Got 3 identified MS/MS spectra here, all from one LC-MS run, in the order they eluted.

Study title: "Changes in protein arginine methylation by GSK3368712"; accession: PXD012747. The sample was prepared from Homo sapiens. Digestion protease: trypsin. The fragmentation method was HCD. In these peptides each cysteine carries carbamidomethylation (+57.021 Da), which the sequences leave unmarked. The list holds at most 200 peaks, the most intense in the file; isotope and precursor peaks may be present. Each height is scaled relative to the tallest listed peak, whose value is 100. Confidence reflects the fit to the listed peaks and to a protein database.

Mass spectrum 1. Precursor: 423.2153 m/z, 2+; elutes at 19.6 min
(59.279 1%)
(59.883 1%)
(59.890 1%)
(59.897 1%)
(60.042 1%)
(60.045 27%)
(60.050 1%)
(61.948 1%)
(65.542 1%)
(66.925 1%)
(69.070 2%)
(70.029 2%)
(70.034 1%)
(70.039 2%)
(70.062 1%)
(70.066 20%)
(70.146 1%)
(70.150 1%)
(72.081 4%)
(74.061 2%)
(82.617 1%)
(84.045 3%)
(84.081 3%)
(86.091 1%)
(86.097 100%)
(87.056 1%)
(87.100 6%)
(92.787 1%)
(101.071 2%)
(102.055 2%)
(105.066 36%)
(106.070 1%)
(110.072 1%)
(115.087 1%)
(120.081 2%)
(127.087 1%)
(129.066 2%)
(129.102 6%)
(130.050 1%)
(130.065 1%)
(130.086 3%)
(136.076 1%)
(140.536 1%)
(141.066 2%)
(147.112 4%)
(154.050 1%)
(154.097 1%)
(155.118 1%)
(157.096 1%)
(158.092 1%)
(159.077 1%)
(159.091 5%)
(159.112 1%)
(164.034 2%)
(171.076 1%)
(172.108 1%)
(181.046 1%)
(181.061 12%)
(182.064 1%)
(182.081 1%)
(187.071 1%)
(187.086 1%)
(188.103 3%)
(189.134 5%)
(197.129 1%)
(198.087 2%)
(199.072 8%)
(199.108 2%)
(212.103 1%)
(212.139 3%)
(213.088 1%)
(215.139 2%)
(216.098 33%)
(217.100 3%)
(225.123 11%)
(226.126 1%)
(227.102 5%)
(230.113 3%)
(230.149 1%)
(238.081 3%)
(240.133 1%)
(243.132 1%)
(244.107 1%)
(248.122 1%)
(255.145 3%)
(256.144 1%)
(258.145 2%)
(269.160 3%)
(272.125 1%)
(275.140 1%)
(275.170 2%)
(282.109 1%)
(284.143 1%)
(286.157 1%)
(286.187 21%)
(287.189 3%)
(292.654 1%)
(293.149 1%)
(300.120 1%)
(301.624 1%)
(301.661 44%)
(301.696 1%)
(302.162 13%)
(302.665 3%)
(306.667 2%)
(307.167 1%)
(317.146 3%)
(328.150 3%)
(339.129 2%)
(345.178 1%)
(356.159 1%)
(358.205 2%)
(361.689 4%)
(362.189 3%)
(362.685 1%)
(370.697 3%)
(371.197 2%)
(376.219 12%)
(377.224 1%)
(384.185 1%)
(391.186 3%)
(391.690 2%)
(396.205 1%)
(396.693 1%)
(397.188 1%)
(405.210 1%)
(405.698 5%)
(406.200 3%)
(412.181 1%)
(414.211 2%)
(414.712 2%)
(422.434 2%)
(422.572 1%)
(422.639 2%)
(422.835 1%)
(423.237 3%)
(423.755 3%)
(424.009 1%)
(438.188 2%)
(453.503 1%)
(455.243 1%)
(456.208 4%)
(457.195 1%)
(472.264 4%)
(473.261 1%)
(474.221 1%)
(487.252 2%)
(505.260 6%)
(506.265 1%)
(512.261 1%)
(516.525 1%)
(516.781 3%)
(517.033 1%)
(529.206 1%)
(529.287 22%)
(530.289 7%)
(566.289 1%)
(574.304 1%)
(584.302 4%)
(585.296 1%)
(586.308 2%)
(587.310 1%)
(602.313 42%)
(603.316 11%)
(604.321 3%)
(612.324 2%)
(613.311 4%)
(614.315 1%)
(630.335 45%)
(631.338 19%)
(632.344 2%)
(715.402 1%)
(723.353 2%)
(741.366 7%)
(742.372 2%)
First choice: SQTGWPR(me) 98%
Peak assignments: 630.335 -> y5; 216.098 -> b2; 60.045 -> a1; 529.287 -> y4; 286.187 -> y2; 70.066 -> P immonium; 631.338 -> y5 iso1; 199.072 -> b2-NH3; 530.289 -> y4 iso1; 741.366 -> y6-NH3; 159.091 -> W immonium; 189.134 -> y1; 472.264 -> y3; 613.311 -> y5-NH3; 84.045 -> Q-NH3 immonium; 217.100 -> b2 iso1; 317.146 -> b3; 188.103 -> a2; 269.160 -> y2-NH3; 287.189 -> y2 iso1; 370.697 -> y6-H2O++; 101.071 -> Q immonium; 612.324 -> y5-H2O; 742.372 -> y6-NH3 iso1; 414.211 -> p-H2O++; 306.667 -> y5-H2O++; 632.344 -> y5 iso2; 198.087 -> b2-H2O; 414.712 -> p-H2O++ iso1; 74.061 -> T immonium; 371.197 -> y6-H2O++ iso1; 172.108 -> y1-NH3; 512.261 -> y4-NH3; 300.120 -> b3-NH3; 356.159 -> b4-H2O; 307.167 -> y5-H2O++ iso1; 455.243 -> y3-NH3; 614.315 -> y5-NH3 iso1

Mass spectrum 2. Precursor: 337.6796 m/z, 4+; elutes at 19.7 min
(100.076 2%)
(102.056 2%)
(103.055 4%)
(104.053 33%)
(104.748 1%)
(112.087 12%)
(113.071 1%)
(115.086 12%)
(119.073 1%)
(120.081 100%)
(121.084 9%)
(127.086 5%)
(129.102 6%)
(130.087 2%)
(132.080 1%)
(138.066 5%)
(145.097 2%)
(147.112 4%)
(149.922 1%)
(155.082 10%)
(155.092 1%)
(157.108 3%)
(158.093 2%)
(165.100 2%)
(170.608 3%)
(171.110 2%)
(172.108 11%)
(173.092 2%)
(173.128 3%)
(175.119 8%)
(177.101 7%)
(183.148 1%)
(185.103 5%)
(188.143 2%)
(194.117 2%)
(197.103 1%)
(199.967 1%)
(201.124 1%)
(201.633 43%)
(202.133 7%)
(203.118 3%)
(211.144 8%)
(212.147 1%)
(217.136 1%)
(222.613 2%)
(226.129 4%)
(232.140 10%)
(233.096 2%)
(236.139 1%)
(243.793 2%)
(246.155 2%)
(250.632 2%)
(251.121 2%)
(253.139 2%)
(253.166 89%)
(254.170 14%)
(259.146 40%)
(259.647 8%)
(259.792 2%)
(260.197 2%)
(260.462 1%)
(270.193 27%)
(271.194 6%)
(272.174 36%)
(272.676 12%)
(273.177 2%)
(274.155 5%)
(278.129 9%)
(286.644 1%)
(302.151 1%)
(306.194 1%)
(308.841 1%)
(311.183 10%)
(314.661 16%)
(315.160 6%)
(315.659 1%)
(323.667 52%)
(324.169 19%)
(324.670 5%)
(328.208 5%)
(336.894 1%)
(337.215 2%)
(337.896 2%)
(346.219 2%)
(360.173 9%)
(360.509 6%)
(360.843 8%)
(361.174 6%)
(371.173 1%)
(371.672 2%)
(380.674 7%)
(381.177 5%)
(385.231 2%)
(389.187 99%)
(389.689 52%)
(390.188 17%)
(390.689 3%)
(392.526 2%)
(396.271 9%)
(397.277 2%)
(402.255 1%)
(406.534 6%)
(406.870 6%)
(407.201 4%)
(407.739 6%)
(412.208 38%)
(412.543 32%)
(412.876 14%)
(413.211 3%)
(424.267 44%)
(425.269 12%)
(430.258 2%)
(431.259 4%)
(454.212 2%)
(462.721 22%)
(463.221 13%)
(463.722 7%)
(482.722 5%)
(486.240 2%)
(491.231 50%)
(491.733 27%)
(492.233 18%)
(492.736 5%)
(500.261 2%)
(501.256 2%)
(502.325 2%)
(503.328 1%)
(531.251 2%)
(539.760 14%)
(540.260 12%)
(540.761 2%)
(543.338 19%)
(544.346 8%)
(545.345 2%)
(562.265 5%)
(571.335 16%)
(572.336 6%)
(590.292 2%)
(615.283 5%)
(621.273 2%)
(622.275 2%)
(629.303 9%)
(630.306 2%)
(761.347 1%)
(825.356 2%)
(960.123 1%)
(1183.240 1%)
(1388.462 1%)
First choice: LRPGFMEDR(me)GR 99%
Peak assignments: 120.081 -> F immonium; 389.187 -> y6++; 253.166 -> b2-NH3; 323.667 -> y5++; 389.689 -> y6++ iso1; 491.231 -> y8++; 424.267 -> b4; 201.633 -> y3++; 259.146 -> y4++; 412.208 -> y10+++; 104.053 -> M immonium; 412.543 -> y10+++ iso1; 270.193 -> b2; 491.733 -> y8++ iso1; 462.721 -> y7++; 543.338 -> a5; 324.169 -> y5++ iso1; 492.233 -> y8++ iso2; 390.188 -> y6++ iso2; 571.335 -> b5; 314.661 -> y5-H2O++; 412.876 -> y10+++ iso2; 254.170 -> b2-NH3 iso1; 539.760 -> y9++; 463.221 -> y7++ iso1; 540.260 -> y9++ iso1; 112.087 -> R-NH3 immonium; 425.269 -> b4 iso1; 155.082 -> int. PG; 232.140 -> y2; 311.183 -> int. RPG; 629.303 -> y5-NH3; 360.173 -> y9+++; 396.271 -> a4; 121.084 -> F immonium iso1; 544.346 -> a5 iso1; 175.119 -> y1; 259.647 -> y4++ iso1; 360.843 -> y9+++ iso2; 380.674 -> y6-NH3++; 202.133 -> y3++ iso1; 463.722 -> y7++ iso2; 315.160 -> y5-H2O++ iso1; 360.509 -> y9+++ iso1; 271.194 -> b2 iso1; 361.174 -> y9+++ iso3; 572.336 -> b5 iso1; 324.670 -> y5++ iso2; 492.736 -> y8++ iso3; 127.086 -> b2-NH3++; 482.722 -> y8-NH3++; 381.177 -> y6-NH3++ iso1; 157.108 -> y1-H2O; 413.211 -> y10+++ iso3; 390.689 -> y6++ iso3; 397.277 -> a4 iso1; 102.056 -> E immonium; 540.761 -> y9++ iso2; 531.251 -> y9-NH3++; 545.345 -> a5 iso2; 259.792 -> y6+++; 250.632 -> y4-NH3++; 500.261 -> y4-NH3; 158.093 -> y1-NH3; 385.231 -> y3-NH3; 454.212 -> y7-NH3++; 630.306 -> y5-NH3 iso1; 302.151 -> int. PGF; 315.659 -> y5-H2O++ iso2; 402.255 -> y3

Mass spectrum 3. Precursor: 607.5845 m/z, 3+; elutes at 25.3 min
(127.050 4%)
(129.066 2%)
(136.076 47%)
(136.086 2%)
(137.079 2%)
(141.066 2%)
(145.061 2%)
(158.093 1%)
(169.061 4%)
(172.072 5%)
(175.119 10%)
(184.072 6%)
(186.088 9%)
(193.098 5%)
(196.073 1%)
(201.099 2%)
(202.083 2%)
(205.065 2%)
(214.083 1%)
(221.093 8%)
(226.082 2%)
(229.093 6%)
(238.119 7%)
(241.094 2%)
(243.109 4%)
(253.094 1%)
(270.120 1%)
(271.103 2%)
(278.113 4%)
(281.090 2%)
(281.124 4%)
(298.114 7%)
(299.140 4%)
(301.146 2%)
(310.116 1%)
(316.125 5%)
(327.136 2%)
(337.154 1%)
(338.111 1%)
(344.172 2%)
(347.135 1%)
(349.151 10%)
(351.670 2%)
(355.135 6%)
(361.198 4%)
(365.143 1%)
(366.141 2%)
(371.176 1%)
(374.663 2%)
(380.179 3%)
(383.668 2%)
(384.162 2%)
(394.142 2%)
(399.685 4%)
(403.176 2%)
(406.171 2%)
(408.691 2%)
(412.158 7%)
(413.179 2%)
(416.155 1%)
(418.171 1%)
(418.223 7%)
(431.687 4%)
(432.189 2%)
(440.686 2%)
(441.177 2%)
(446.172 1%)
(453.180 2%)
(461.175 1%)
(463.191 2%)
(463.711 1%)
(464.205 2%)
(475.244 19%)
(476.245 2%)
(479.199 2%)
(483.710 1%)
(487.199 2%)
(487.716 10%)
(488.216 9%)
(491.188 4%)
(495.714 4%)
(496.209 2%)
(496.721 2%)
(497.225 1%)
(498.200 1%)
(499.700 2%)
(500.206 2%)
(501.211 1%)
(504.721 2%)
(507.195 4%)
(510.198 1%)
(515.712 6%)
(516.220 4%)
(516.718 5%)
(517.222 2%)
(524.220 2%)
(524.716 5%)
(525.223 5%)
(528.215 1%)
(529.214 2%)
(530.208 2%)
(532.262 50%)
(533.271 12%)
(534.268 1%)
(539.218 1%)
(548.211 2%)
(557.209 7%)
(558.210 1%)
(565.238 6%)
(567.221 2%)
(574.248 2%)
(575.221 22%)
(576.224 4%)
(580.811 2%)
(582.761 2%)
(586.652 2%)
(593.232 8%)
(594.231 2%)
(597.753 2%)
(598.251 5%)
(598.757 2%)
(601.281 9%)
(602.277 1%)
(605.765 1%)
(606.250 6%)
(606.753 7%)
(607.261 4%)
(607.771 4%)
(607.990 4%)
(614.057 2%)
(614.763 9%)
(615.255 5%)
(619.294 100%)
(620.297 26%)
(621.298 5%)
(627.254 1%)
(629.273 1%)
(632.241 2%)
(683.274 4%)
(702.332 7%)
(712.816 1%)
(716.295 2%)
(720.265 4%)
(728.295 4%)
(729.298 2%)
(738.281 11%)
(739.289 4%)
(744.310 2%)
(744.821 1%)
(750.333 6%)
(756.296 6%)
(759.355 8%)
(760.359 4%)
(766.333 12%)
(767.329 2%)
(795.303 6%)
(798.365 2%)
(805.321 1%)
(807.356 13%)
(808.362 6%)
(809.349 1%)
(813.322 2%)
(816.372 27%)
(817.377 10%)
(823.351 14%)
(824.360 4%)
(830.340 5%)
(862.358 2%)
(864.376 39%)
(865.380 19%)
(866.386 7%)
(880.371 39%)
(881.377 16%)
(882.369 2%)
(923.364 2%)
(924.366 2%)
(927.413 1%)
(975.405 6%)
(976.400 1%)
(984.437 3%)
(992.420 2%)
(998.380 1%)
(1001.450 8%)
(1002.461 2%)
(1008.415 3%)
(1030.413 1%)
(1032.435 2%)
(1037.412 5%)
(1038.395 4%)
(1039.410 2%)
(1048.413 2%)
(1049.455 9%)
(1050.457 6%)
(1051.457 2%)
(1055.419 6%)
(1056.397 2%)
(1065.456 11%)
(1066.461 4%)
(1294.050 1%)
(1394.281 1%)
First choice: GGGGSGGYYGQGGM(ox)SGGGWR 99%
Peak assignments: 619.294 -> y6; 532.262 -> y5; 136.076 -> Y immonium; 880.371 -> y9; 816.372 -> y9-CH4SO; 620.297 -> y6 iso1; 575.221 -> b8-H2O; 475.244 -> y4; 881.377 -> y9 iso1; 823.351 -> y8; 766.333 -> y7; 1065.456 -> y11; 738.281 -> b9-H2O; 817.377 -> y9-CH4SO iso1; 175.119 -> y1; 349.151 -> int. YGQ; 186.088 -> int. GQ; 601.281 -> y6-H2O; 614.763 -> y12++; 1001.450 -> y11-CH4SO; 593.232 -> b8; 221.093 -> int. GY; 759.355 -> y8-CH4SO; 298.114 -> b5-H2O; 418.223 -> y3; 702.332 -> y7-CH4SO; 412.158 -> b7-H2O; 355.135 -> b6-H2O; 184.072 -> int. GGS-H2O; 565.238 -> a8; 756.296 -> b9; 1055.419 -> b13; 795.303 -> b10-H2O; 229.093 -> b4; 316.125 -> b5; 172.072 -> b3; 1037.412 -> b13-H2O; 193.098 -> int. GY-CO; 621.298 -> y6 iso2; 524.716 -> y11-NH3++; 824.360 -> y8 iso1; 495.714 -> y10-H2O++; 1066.461 -> y11 iso1; 278.113 -> int. GGY; 739.289 -> b9-H2O iso1; 299.140 -> int. YY-CO; 576.224 -> b8-H2O iso1; 361.198 -> y2; 760.359 -> y8-CH4SO iso1; 431.687 -> y9-H2O++; 127.050 -> int. GS-H2O; 1038.395 -> b13-NH3; 243.109 -> int. GQG; 728.295 -> a9; 202.083 -> int. GGS; 201.099 -> y3-NH3++; 476.245 -> y4 iso1; 504.721 -> y10++; 882.369 -> y19++; 383.668 -> y7++; 301.146 -> y6-H2O++; 813.322 -> b10; 374.663 -> y7-H2O++; 924.366 -> b11-H2O iso1; 744.310 -> y15-H2O++; 406.171 -> int. YGQG; 767.329 -> y7 iso1; 862.358 -> y9-H2O; 923.364 -> b11-H2O; 716.295 -> y14-NH3++; 403.176 -> y8-H2O++; 496.209 -> y10-NH3++; 408.691 -> y9-CH4SO++; 351.670 -> y7-CH4SO++; 145.061 -> int. GS; 440.686 -> y9++; 1002.461 -> y11-CH4SO iso1; 344.172 -> y2-NH3; 441.177 -> int. GGYY; 524.220 -> y11-H2O++; 729.298 -> a9 iso1; 582.761 -> y12-CH4SO++; 327.136 -> int. YY; 137.079 -> Y immonium iso1; 205.065 -> int. GM(ox); 594.231 -> b8 iso1; 432.189 -> y9-H2O++ iso1; 158.093 -> y1-NH3; 605.765 -> y12-H2O++; 365.143 -> int. SGGY; 602.277 -> y6-NH3